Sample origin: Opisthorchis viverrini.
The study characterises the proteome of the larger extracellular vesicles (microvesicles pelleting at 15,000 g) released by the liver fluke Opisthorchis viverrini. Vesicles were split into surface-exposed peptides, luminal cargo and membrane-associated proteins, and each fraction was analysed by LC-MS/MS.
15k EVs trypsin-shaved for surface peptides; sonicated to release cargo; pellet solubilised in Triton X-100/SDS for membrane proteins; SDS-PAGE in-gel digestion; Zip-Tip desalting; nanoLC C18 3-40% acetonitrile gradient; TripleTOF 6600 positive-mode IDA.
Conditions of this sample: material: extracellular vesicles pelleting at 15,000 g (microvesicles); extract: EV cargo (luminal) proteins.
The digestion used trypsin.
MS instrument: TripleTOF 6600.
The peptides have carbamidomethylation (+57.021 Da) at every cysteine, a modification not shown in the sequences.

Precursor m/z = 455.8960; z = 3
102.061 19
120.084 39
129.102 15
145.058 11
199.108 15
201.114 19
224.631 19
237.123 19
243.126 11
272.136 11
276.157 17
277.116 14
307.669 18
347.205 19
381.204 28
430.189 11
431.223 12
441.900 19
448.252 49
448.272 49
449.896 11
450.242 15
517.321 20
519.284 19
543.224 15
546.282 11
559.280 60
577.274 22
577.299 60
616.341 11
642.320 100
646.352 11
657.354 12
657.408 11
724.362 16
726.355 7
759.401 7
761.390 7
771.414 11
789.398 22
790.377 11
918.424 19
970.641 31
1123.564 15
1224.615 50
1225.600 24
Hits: {"DGVRDVFETATR": "90%"}
Monoisotopic mass: 1364.6684 Da | Error: -1.7 ppm | Bonds covered: 4 of 11 | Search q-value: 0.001 | Order not shown by the fragments: D1-V6, A10-R12
Interpreted peaks: 347.205: y_3 +ATR, 448.252: y_4 +T, 224.631: y_4²⁺, 577.299: y_5 +E, 724.362: y_6 +F, 642.320: b_6, 789.398: b_7 +F, 918.424: b_8 +E, 431.223: y_4-NH3, 559.280: y_5-H2O, 145.058: a_2, 761.390: a_7, 449.896: precursor-H2O³⁺